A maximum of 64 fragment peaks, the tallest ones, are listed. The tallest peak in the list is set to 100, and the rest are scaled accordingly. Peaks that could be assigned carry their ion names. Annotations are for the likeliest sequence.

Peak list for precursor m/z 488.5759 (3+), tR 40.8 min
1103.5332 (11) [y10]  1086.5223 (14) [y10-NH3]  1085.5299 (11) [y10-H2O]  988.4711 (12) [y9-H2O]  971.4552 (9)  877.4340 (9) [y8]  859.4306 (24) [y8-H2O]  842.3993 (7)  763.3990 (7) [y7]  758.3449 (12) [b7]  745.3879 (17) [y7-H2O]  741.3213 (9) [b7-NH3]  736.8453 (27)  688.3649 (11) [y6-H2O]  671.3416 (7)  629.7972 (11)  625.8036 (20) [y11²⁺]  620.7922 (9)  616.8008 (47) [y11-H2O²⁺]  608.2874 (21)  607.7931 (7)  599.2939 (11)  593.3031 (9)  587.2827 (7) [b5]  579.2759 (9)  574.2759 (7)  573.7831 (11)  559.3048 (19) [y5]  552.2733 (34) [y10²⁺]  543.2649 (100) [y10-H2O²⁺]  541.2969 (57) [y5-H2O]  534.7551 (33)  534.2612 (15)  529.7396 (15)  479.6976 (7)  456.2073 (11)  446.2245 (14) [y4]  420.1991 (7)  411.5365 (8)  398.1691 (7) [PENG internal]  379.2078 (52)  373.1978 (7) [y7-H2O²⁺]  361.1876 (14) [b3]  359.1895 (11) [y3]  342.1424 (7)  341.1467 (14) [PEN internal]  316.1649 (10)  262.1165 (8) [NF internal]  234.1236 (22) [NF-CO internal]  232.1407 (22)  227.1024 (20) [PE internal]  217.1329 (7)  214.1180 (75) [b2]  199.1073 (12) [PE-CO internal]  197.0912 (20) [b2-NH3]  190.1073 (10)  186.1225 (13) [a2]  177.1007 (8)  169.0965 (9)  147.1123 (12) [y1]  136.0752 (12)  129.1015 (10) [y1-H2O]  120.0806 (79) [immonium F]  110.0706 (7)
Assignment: VNFPENGFLSPDK
Match confidence: very strong, 99%
Mods: none
Theoretical neutral mass: 1462.7092 Da
Mass error: -2.3 ppm
Bonds covered: 9 of 12
Precursor neutral mass: 1462.706 Da
Order not shown by the fragments: V1-N2, P4-E5, P11-D12

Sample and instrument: Sample conditions: run type: standard. Tandem mass spectra were obtained by HCD. Origin: chemical peptide synthesis.